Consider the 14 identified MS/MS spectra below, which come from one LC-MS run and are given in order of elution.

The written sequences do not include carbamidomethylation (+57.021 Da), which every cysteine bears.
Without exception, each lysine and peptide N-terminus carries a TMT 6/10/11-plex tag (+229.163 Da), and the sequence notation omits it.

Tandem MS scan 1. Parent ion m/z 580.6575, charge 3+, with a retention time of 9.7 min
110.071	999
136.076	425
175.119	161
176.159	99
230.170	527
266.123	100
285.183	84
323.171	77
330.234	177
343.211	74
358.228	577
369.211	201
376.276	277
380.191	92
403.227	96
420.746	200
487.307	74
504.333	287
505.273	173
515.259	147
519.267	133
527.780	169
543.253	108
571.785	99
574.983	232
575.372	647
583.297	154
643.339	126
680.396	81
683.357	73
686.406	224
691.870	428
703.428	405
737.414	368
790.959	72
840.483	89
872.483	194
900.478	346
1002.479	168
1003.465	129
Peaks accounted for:
- y1, 376.276
- y2, 504.333
- y3, 575.372
- y4, 703.428
- y5, 840.483
- y5(2+), 420.746
- y9(2+), 643.339
- y10(2+), 691.870
- b1, 358.228
- b4, 680.396
- b5, 737.414
- b6, 900.478
- b7(2+), 519.267
- b8(2+), 583.297
- y2-NH3, 487.307
- y4-NH3, 686.406
- y10-NH3(2+), 683.357
- a1, 330.234
- a6, 872.483
- p-NH3(3+), 574.983
- internal HQ, 266.123
- internal PPQ, 323.171
- internal PPQG, 380.191
- internal PPQGY, 543.253
- immonium H, 110.071
- immonium Y, 136.076
- tag ion, 230.170
Peptide candidates:
- QPPQGYHQAQK - very high
Mass error: -0.8 ppm | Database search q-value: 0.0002 | Precursor neutral mass: 1738.951 Da | Stretches of unproven order: P3-Q4

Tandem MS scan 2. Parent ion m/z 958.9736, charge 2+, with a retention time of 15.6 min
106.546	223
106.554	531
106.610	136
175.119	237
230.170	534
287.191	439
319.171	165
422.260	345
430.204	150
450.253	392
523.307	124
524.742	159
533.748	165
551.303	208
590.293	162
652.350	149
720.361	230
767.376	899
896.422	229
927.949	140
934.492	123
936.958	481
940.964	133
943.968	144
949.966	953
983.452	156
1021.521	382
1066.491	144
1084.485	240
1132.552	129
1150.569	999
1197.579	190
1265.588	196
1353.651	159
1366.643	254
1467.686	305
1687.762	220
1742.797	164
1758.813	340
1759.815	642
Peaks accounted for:
- y1, 175.119
- y3, 319.171
- y7, 720.361
- y9, 934.492
- y10, 1021.521
- y11, 1150.569
- y12, 1265.588
- y13, 1366.643
- y14, 1467.686
- b1, 287.191
- b2, 450.253
- b3, 551.303
- b4, 652.350
- b5, 767.376
- b6, 896.422
- b7, 983.452
- b8, 1084.485
- b9, 1197.579
- b15, 1742.797
- y4-NH3, 430.204
- y11-H2O, 1132.552
- b8-H2O, 1066.491
- b11-H2O, 1353.651
- a2, 422.260
- a3, 523.307
- p-H2O(2+), 949.966
- tag ion, 230.170
Peptide candidates:
- GYTTDESTLSSVQGSR - very high
Mass error: +0.0 ppm | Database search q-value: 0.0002 | Precursor neutral mass: 1915.933 Da | Stretches of unproven order: S10-Q13, G14-S15

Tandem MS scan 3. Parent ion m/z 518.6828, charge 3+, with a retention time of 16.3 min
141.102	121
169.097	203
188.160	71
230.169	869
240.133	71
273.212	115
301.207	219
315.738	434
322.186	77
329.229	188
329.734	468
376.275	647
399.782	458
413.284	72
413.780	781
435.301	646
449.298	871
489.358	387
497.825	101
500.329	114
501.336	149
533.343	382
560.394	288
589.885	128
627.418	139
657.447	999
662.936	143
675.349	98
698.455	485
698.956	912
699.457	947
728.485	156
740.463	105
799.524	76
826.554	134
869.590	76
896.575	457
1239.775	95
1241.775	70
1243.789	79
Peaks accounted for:
- y1, 376.275
- y2, 489.358
- y3, 560.394
- y4, 657.447
- y4(2+), 329.229
- y5, 728.485
- y6, 799.524
- y7, 896.575
- y8(2+), 627.418
- b1, 301.207
- b2(2+), 329.734
- b4, 826.554
- b4(2+), 413.780
- b5(2+), 449.298
- b6(2+), 497.825
- b7(2+), 533.343
- b8(2+), 589.885
- a1, 273.212
- internal PA-CO, 141.102
- internal PA, 169.097
- internal PAA, 240.133
- tag ion, 230.169
Peptide candidates:
- AKPAAPAIK - very high
Mass error: -0.5 ppm | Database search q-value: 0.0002 | Precursor neutral mass: 1553.027 Da | Stretches of unproven order: none

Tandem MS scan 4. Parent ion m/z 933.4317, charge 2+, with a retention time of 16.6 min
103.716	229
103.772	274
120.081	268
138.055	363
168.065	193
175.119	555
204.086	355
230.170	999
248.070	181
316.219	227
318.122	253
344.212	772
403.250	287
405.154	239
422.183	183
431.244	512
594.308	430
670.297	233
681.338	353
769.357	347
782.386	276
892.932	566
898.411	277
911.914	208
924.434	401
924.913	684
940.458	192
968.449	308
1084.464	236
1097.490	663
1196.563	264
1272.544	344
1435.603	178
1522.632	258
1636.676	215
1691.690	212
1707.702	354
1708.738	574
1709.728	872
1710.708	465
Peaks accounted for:
- y1, 175.119
- y3, 422.183
- y5, 670.297
- y6, 769.357
- y7, 898.411
- y9, 1084.464
- y11, 1272.544
- y12, 1435.603
- y13, 1522.632
- b1, 344.212
- b2, 431.244
- b3, 594.308
- b4, 681.338
- b5, 782.386
- b7, 968.449
- b8, 1097.490
- b9, 1196.563
- y2-NH3, 318.122
- y3-NH3, 405.154
- a1, 316.219
- a2, 403.250
- a7, 940.458
- p-H2O(2+), 924.434
- p-NH3(2+), 924.913
- internal SC, 248.070
- immonium F, 120.081
- tag ion, 230.170
Peptide candidates:
- NSYSTGEEVTFSCR - very high
Mass error: +1.3 ppm | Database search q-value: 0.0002 | Precursor neutral mass: 1864.849 Da | Stretches of unproven order: G6-E7, T10-F11, S12-C13

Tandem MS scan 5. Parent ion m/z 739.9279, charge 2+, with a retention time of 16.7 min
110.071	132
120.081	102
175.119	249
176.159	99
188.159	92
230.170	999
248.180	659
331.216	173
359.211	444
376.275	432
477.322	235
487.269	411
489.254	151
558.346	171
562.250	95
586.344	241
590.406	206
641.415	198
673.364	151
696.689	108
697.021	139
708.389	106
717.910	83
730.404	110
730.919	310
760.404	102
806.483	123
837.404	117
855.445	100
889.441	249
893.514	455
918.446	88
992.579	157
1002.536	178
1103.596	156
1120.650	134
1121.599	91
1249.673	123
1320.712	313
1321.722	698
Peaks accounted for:
- y1, 376.275
- y2, 477.322
- y3, 590.406
- y5, 806.483
- y6, 893.514
- y7, 992.579
- y8, 1120.650
- b1, 359.211
- b2, 487.269
- b3, 586.344
- b4, 673.364
- b5, 760.404
- b6, 889.441
- b7, 1002.536
- b8, 1103.596
- a1, 331.216
- a3, 558.346
- p-H2O(2+), 730.919
- tag ion, 230.170
Peptide candidates:
- EQVSSELTK - very high
Mass error: +1.3 ppm | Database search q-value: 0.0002 | Precursor neutral mass: 1477.841 Da | Stretches of unproven order: none

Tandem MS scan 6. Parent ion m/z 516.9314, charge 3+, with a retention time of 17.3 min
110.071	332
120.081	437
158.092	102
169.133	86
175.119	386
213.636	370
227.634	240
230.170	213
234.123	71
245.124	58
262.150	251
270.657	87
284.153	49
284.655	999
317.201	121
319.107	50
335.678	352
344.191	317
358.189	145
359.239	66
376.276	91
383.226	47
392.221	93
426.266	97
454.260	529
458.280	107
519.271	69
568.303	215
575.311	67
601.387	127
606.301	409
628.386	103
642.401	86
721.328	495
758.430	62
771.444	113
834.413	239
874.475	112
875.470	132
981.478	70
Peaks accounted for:
- y1, 175.119
- y3, 359.239
- y4, 519.271
- y5, 606.301
- y6, 721.328
- y7, 834.413
- y8, 981.478
- b1, 317.201
- b2, 454.260
- b2(2+), 227.634
- b3, 568.303
- b3(2+), 284.655
- b4(2+), 358.189
- y1-NH3, 158.092
- a2, 426.266
- internal SCA, 319.107
- immonium H, 110.071
- immonium F, 120.081
- tag ion, 230.170
Peptide candidates:
- SHNFLDSCALR - very high
Mass error: +0.4 ppm | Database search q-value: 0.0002 | Precursor neutral mass: 1547.772 Da | Stretches of unproven order: A9-L10

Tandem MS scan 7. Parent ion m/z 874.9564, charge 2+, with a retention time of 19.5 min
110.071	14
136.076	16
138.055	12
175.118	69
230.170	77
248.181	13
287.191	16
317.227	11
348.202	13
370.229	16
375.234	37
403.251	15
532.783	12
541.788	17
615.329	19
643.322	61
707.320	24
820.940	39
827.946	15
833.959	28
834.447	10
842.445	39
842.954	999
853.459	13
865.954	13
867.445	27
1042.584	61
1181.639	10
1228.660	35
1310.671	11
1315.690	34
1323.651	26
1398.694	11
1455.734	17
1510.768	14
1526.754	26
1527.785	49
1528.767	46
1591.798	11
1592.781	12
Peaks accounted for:
- y1, 175.118
- y3, 375.234
- y9, 1042.584
- y11, 1228.660
- y12, 1315.690
- b1, 287.191
- b5, 707.320
- b2-CH4SO, 370.229
- b5-CH4SO, 643.322
- b7-CH4SO, 853.459
- b10-CH4SO, 1181.639
- b11-CH4SO, 1310.671
- p-CH4SO(2+), 842.954
- p-H2O(2+), 865.954
- tag ion, 230.170
Peptide candidates:
- GM(ox)SGEPIQTVESIR - high
Mass error: +0.3 ppm | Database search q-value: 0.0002 | Precursor neutral mass: 1747.898 Da | Stretches of unproven order: G4-E5, P6-E11, S12-I13

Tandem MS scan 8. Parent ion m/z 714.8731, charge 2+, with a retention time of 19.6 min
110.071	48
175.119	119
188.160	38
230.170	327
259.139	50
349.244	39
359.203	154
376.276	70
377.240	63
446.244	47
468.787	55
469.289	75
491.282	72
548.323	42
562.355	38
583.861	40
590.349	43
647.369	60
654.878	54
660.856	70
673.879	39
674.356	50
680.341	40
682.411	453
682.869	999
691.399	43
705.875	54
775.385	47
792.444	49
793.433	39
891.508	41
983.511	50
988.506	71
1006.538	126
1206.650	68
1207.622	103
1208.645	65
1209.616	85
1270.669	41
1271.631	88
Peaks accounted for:
- y1, 175.119
- b1, 377.240
- b2, 491.282
- b3, 590.349
- b4, 691.399
- b5, 792.444
- b6, 891.508
- b7, 1006.538
- y2-NH3, 259.139
- y3-CH4SO, 359.203
- y9-CH4SO, 988.506
- a1, 349.244
- a3, 562.355
- p-CH4SO(2+), 682.869
- tag ion, 230.170
Peptide candidates:
- FNVTTVDM(ox)TR - very high
Mass error: +2.4 ppm | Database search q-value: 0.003 | Precursor neutral mass: 1427.732 Da | Stretches of unproven order: M8-T9

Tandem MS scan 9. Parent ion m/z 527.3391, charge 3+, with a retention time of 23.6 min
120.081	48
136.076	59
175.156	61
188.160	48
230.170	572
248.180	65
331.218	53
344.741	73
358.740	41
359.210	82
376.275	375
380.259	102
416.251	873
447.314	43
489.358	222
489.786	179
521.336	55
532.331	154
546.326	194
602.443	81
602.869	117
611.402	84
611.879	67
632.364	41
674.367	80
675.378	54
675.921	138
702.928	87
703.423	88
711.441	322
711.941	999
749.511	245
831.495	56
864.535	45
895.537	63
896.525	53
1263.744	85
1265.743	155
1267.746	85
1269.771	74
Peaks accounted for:
- y1, 376.275
- y2, 489.358
- y3, 602.443
- y4, 749.511
- y5, 864.535
- y6(2+), 611.402
- b1, 359.210
- b2(2+), 358.740
- b3, 831.495
- b3(2+), 416.251
- b4(2+), 489.786
- b5(2+), 546.326
- b6(2+), 602.869
- a1, 331.218
- p-H2O(3+), 521.336
- immonium F, 120.081
- tag ion, 230.170
Peptide candidates:
- EKDFLLK - very high
Mass error: +0.1 ppm | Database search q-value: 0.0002 | Precursor neutral mass: 1578.995 Da | Stretches of unproven order: none

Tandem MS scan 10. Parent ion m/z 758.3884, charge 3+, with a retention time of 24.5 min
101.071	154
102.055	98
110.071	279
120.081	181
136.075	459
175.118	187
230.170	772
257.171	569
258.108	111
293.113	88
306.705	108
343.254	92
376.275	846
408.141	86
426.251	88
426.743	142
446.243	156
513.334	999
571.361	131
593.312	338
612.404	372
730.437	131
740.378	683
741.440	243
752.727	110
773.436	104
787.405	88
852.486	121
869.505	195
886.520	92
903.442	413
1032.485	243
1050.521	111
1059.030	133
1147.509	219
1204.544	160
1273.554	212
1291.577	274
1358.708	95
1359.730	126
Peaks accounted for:
- y1, 376.275
- y2, 513.334
- y2(2+), 257.171
- y3, 612.404
- y3(2+), 306.705
- y4, 741.440
- y5, 869.505
- b2, 446.243
- b3, 593.312
- b4, 740.378
- b5, 903.442
- b6, 1032.485
- b7, 1147.509
- b8, 1204.544
- b9, 1291.577
- y5-H2O(2+), 426.251
- y5-NH3(2+), 426.743
- b9-H2O, 1273.554
- internal QE, 258.108
- internal YE, 293.113
- internal YED, 408.141
- immonium Q, 101.071
- immonium E, 102.055
- immonium H, 110.071
- immonium F, 120.081
- immonium Y, 136.075
- tag ion, 230.170
Peptide candidates:
- SEFFYEDGSLQEVHK - very high
Mass error: +0.7 ppm | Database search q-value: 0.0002 | Precursor neutral mass: 2272.143 Da | Stretches of unproven order: S1-E2

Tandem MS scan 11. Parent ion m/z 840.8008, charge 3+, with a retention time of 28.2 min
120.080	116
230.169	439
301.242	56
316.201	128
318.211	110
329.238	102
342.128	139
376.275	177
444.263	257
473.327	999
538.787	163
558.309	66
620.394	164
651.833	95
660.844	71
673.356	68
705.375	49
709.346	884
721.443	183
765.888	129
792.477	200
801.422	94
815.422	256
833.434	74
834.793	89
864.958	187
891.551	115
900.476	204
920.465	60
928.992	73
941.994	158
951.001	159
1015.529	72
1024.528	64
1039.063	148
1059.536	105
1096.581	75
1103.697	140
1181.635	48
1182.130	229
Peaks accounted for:
- y1, 376.275
- y2, 473.327
- y3, 620.394
- y4, 721.443
- y5, 792.477
- y6, 891.551
- y8, 1103.697
- y16(2+), 1039.063
- y17(2+), 1096.581
- b1, 329.238
- b2, 444.263
- b3, 558.309
- b4, 705.375
- b5, 833.434
- b6, 920.465
- b7(2+), 538.787
- b9(2+), 651.833
- b10(2+), 709.346
- b11(2+), 765.888
- b12(2+), 815.422
- b13(2+), 864.958
- b14(2+), 900.476
- b15(2+), 951.001
- b16(2+), 1024.528
- b7-NH3, 1059.536
- b15-H2O(2+), 941.994
- b16-H2O(2+), 1015.529
- a1, 301.242
- p-H2O(3+), 834.793
- internal PED, 342.128
- immonium F, 120.080
- tag ion, 230.169
Peptide candidates:
- VDNFQSRPEDIVVATFPK - very high
Mass error: +0.6 ppm | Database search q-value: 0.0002 | Precursor neutral mass: 2519.381 Da | Stretches of unproven order: P8-E9

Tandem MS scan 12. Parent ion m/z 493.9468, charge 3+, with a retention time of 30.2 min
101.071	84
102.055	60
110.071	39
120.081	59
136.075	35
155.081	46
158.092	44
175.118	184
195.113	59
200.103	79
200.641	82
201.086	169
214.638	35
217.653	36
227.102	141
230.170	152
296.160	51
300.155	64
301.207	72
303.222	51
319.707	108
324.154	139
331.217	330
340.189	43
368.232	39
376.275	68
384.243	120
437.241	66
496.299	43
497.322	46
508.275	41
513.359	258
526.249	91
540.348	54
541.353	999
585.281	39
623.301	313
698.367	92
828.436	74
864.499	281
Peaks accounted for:
- b1, 331.217
- b3, 541.353
- b6, 864.499
- y2-H2O, 200.103
- y2-NH3, 201.086
- y3-NH3, 300.155
- a1, 303.222
- a3, 513.359
- internal PP, 195.113
- internal PE, 227.102
- internal PPE, 324.154
- internal PEL, 340.189
- internal LPPE, 437.241
- internal PPELA, 508.275
- internal PELAD, 526.249
- internal PPELAD, 623.301
- immonium Q, 101.071
- immonium E, 102.055
- tag ion, 230.170
Peptide candidates:
- TPLPPELADVQA - high
Mass error: +0.1 ppm | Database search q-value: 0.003 | Precursor neutral mass: 1478.819 Da | Stretches of unproven order: P2-L3, P4-E6, L7-A12

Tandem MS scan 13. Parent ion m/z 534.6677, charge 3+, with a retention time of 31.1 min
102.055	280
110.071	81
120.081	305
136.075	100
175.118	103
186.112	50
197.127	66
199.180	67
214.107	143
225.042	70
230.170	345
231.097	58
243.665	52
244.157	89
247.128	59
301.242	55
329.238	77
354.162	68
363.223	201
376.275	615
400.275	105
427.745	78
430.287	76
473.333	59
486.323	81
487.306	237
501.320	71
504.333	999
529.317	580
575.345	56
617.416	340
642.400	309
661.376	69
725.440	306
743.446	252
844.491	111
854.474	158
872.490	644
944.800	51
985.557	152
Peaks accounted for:
- y1, 376.275
- y2, 504.333
- y3, 617.416
- b1, 329.238
- b2, 400.275
- b3, 529.317
- b4, 642.400
- b5, 743.446
- b6, 872.490
- y2-H2O, 486.323
- y2-NH3, 487.306
- y2-NH3(2+), 244.157
- b5-H2O, 725.440
- b6-H2O, 854.474
- a1, 301.242
- a3, 501.320
- a6, 844.491
- internal TE, 231.097
- immonium E, 102.055
- tag ion, 230.170
Peptide candidates:
- VAEITELIQK - very high
Mass error: +0.4 ppm | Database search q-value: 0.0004 | Precursor neutral mass: 1600.981 Da | Stretches of unproven order: none

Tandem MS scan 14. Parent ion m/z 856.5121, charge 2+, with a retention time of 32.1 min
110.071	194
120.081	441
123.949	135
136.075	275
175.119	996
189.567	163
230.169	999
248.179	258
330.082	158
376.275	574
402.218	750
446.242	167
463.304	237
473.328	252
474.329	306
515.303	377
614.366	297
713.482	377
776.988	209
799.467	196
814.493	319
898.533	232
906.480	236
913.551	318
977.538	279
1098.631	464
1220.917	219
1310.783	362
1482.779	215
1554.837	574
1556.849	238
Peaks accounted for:
- y1, 175.119
- y7, 799.467
- y8, 898.533
- y10, 1098.631
- y12, 1310.783
- b2, 402.218
- b3, 515.303
- b4, 614.366
- b6, 814.493
- b7, 913.551
- tag ion, 230.169
Peptide candidates:
- GDIVTVVSPVLLDR - high
Mass error: +0.8 ppm | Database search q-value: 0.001 | Precursor neutral mass: 1711.010 Da | Stretches of unproven order: G1-D2, T5-V6, S8-D13

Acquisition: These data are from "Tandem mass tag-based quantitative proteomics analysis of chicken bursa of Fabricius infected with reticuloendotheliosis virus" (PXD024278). In terms of species, the sample is from Gallus gallus. Experimental condition: strain: specific-pathogen-free chicken; material: bursa of Fabricius; fraction: 5. Digestion was done with trypsin. The instrument was Q Exactive Plus, and the fragmentation method was HCD.